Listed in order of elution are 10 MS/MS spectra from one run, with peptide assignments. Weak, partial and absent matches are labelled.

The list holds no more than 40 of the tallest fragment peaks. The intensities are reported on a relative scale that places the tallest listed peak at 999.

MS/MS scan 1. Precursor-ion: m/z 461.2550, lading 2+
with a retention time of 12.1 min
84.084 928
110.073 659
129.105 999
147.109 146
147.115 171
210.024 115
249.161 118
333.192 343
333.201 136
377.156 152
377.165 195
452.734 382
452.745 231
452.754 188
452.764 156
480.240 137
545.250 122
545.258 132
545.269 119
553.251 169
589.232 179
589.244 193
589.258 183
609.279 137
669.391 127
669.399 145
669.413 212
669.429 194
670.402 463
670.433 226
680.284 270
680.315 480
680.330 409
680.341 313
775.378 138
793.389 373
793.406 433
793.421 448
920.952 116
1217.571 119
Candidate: KLAEGFEK
Probability: 90%
Alternatives: none close
Marked peaks: 147.115 = y1 | 452.745 = prec-NH3++ | 480.240 = y4 | 609.279 = y5 | 680.330 = y6 | 793.406 = y7

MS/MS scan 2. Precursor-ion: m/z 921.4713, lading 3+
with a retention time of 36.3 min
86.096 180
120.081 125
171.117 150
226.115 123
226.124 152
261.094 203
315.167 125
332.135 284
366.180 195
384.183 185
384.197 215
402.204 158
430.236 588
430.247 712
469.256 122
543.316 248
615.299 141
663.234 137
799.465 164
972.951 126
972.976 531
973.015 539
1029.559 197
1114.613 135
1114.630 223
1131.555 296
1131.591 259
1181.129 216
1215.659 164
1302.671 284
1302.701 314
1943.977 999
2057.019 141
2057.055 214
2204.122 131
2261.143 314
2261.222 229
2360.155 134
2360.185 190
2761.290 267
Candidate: GSVSAVGFLPTSGGGWSTSVEQKLPGTR
Probability: 90%
Alternatives: none close
Source protein: Peptidase S8 and S53, subtilisin, kexin, sedolisin (SGL43_05262, A0ABM9H3L1); Protein positions: 828-855
Marked peaks: 86.096 = imm(L/I) | 120.081 = imm(F) | 226.115 = b3-H2O | 384.183 = b5-H2O | 402.204 = b5 | 430.236 = y4 | 543.316 = y5 | 799.465 = y7 | 972.976 = y19++ | 1114.613 = y10 | 1131.591 = y22++ | 1181.129 = y23++ | 1215.659 = y11 | 1302.701 = y12

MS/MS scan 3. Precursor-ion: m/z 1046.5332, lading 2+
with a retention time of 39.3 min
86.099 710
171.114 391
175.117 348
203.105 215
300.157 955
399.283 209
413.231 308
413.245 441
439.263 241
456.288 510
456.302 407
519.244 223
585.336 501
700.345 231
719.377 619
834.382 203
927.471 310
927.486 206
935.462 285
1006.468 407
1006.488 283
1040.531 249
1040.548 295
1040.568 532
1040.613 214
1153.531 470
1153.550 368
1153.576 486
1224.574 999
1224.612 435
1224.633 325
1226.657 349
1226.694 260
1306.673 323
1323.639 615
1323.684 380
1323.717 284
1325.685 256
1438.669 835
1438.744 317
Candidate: LGELLGADVAFATDTVGESAR
Probability: 99%
Alternatives: none close
Source protein: Phosphoglycerate kinase (pgk, A0ABN8V585); Protein positions: 81-101
Marked peaks: 86.099 = imm(L/I) | 171.114 = b2 | 175.117 = y1 | 300.157 = b3 | 413.245 = b4 | 519.244 = y5 | 719.377 = y7 | 834.382 = y8 | 1006.488 = y10 | 1153.550 = y11 | 1224.574 = y12 | 1323.639 = y13 | 1438.669 = y14
Likely co-fragmented peptide: QVALALRDEVNDLEANGTSVIQVDEPALR (3+), giving 456.288 = y4 | 585.336 = y5 | 927.486 = y8 | 1040.568 = y9

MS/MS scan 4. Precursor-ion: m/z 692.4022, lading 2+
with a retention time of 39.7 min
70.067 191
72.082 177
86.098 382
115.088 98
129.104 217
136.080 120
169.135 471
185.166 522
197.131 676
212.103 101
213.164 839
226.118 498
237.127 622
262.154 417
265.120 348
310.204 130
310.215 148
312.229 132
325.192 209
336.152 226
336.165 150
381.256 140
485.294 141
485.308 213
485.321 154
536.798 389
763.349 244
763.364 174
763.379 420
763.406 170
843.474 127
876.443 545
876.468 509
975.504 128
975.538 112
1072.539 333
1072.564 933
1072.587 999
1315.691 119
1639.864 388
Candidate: VLVPVIAPFADSR
Probability: 99%
Alternatives: none close
Source protein: Adenylyl-sulfate kinase (cysC, A0A2U8NJD4); Protein positions: 90-102
Marked peaks: 70.067 = imm(P) | 72.082 = imm(V) | 86.098 = imm(L/I) | 185.166 = a2 | 213.164 = b2 | 262.154 = y2 | 310.215 = internal LVP | 312.229 = b3 | 381.256 = internal PVIA | 536.798 = y10++ | 763.379 = y7 | 876.468 = y8 | 975.538 = y9 | 1072.587 = y10

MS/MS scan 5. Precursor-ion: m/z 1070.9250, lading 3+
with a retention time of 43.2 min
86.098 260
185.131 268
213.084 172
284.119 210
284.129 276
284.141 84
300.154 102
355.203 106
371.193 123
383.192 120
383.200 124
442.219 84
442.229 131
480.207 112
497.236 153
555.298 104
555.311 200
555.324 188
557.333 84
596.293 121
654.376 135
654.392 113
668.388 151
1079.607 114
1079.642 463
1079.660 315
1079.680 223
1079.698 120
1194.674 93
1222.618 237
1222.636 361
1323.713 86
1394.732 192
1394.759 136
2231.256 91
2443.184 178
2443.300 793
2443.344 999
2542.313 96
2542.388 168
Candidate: LALAGELVPDAVNVQGGVIAEDVRPGLPLAEK
Probability: 90%
Alternatives: none close
Marked peaks: 86.098 = imm(L/I) | 185.131 = b2 | 555.311 = b6 | 557.333 = y5 | 668.388 = b7 | 1079.660 = y10 | 1194.674 = y11 | 1323.713 = y12 | 1394.759 = y13

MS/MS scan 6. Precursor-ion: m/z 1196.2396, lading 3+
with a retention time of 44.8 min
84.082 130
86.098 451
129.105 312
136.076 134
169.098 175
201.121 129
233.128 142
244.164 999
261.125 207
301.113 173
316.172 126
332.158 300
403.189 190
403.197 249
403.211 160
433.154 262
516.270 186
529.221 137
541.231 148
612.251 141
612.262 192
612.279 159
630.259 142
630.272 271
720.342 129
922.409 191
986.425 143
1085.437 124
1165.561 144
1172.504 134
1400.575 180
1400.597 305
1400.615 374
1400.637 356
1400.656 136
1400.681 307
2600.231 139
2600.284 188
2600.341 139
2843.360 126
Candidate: TDLGDGAIDQPYAAIQSLNPAFYSDTFKDIDPK
Probability: 60%
Alternatives: none close
Marked peaks: 84.082 = imm(K-NH3) | 86.098 = imm(L/I) | 136.076 = imm(Y) | 244.164 = y2 | 301.113 = internal GDGA | 332.158 = internal PYA | 403.197 = internal PYAA | 541.231 = b6-H2O | 612.262 = b7-H2O | 630.272 = b7 | 986.425 = b10 | 1165.561 = y10

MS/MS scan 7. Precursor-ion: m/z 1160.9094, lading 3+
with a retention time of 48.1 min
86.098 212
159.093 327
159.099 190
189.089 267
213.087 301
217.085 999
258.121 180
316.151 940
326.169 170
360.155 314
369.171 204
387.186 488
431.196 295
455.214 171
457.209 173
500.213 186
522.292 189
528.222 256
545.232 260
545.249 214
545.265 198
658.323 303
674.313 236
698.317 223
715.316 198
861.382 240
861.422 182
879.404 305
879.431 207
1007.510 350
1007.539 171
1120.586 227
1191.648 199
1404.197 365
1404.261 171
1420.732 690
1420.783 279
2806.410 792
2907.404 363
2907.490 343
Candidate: SEVAWTPDFANLGYLAPLDGTAALKNQDDFLK
Probability: 90%
Alternatives: none close
Marked peaks: 86.098 = imm(L/I) | 159.093 = imm(W) | 189.089 = a2 | 213.087 = internal PD | 217.085 = b2 | 258.121 = internal AW | 316.151 = b3 | 326.169 = internal PLD | 360.155 = internal PDF | 369.171 = b4-H2O | 387.186 = b4 | 500.213 = internal WTPD | 522.292 = y4 | 545.232 = internal PDFAN | 658.323 = internal PDFANL | 674.313 = b6 | 861.422 = y7-H2O | 879.431 = y7 | 1007.510 = y8 | 1120.586 = y9 | 1191.648 = y10 | 1404.197 = y26++ | 1420.732 = y13

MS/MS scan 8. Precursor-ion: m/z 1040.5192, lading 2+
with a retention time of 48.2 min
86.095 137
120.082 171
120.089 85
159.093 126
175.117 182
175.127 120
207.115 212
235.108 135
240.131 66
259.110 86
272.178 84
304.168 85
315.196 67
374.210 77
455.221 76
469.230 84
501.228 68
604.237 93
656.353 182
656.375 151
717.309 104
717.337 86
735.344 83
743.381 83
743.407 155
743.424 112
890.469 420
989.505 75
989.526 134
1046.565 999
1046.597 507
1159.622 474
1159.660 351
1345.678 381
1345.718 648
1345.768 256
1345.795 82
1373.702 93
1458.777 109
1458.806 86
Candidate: SFASDGGLWIGVFSPAALER
Probability: 99%
Alternatives: none close
Source protein: Phosphoserine aminotransferase (serC, A0A927BLK8); Protein positions: 197-216
Marked peaks: 86.095 = imm(L/I) | 120.082 = imm(F) | 159.093 = imm(W) | 175.117 = y1 | 207.115 = a2 | 235.108 = b2 | 304.168 = internal GVF | 604.237 = b7-H2O | 656.375 = y6 | 717.309 = b8-H2O | 735.344 = b8 | 743.407 = y7 | 890.469 = y8 | 989.526 = y9 | 1046.565 = y10 | 1159.660 = y11 | 1345.718 = y12 | 1458.806 = y13

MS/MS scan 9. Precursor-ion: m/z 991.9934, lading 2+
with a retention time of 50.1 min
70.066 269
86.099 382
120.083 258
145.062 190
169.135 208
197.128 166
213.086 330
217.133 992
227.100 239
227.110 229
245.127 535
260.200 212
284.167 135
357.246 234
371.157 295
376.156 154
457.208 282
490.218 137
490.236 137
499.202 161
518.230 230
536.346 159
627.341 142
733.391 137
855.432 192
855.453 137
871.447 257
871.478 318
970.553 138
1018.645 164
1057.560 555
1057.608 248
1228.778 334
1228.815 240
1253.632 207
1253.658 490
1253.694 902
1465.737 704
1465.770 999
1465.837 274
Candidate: SGEPFPDPVSVGFMYILK
Probability: 99%
Alternatives: none close
Source protein: DNA-directed RNA polymerase subunit beta (rpoB, A0A423V2N4); Protein positions: 1000-1017
Marked peaks: 70.066 = imm(P) | 86.099 = imm(L/I) | 120.083 = imm(F) | 145.062 = b2 | 169.135 = internal PV-CO | 197.128 = internal PV | 213.086 = internal PD | 217.133 = internal PF-CO | 245.127 = internal PF | 260.200 = y2 | 371.157 = b4 | 457.208 = internal PFPD | 499.202 = internal GFMY | 518.230 = b5 | 536.346 = y4 | 627.341 = y11++ | 733.391 = y13++ | 855.453 = y15++ | 871.478 = y7 | 970.553 = y8 | 1057.560 = y9 | 1253.694 = y11 | 1465.770 = y13

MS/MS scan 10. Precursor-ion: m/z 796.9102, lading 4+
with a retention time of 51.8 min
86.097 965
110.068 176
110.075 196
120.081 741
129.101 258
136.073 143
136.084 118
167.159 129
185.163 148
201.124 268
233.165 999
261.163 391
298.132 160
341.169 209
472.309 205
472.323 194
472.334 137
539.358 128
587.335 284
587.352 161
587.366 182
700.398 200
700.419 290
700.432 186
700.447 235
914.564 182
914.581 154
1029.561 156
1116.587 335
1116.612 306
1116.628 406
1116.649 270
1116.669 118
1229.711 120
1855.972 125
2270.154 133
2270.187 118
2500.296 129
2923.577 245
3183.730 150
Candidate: LFTSESVTEGHPDKIADQISDTILDALLR
Probability: 90%
Alternatives: none close
Source protein: S-adenosylmethionine synthase (metK, A0ABN8V6U5); Protein positions: 5-33
Marked peaks: 86.097 = imm(L/I) | 120.081 = imm(F) | 201.124 = internal VT | 233.165 = a2 | 261.163 = b2 | 472.323 = y4 | 587.352 = y5 | 700.432 = y6 | 914.564 = y8 | 1116.628 = y10 | 1229.711 = y11

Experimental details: The sample originates from Streptomyces globisporus. Streptomyces isolates from the rhizosphere of wild medicinal plants are screened for novel bioactive compounds, with shotgun proteomics used to support discovery and characterization. Isolates were grown in ISP-4 broth for three days and their intracellular proteins were profiled. Mycelium sonicated in ammonium bicarbonate, TCA/acetone precipitation, DTT reduction, iodoacetamide alkylation, trypsin/LysC digestion; microflow C18 LC (90 min gradient) on a TripleTOF 5600, positive ESI, data-dependent acquisition. The sample: material: mycelium; setting: rhizosphere isolate of wild medicinal plants; medium: ISP-4 broth; time: 3 days growth; extract: intracellular proteins, tryptic digest. The enzyme used for digestion was trypsin. Acquisition instrument: TripleTOF 5600.